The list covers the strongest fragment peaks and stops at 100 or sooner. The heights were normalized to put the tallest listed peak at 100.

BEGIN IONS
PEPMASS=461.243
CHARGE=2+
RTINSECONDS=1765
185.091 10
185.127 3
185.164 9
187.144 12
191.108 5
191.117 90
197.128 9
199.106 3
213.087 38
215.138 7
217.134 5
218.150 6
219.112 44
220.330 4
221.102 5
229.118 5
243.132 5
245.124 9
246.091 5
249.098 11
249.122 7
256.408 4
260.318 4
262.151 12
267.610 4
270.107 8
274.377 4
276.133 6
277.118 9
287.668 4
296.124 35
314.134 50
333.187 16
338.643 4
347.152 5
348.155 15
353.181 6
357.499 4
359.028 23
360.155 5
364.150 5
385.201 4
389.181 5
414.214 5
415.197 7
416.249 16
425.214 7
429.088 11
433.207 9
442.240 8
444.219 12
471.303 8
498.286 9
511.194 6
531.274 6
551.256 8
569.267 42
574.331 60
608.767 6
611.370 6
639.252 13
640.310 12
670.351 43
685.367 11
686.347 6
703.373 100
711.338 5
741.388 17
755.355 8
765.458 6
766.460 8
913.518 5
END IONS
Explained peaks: 262.151: y2, 333.187: y3, 574.331: y5, 287.668: y5(2+), 703.373: y6, 219.112: b2, 348.155: b3, 245.124: y2-NH3, 444.219: y4-NH3, 685.367: y6-H2O, 686.347: y6-NH3, 191.117: a2
Putative IDs:
  AFEIQASR (0.90)
Calculated monoisotopic mass: 920.4716 Da; Matched intensity: 38%; Cleavages seen: 4 of 7; Protein's organism: Chaetomium thermophilum

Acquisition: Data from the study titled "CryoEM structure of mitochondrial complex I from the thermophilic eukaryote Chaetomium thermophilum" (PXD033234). Sample from Thermochaetoides thermophila. Sample details: material: purified mitochondrial complex I. Digestion protease: trypsin. MS instrument: Orbitrap Fusion Lumos | fragmentation: HCD.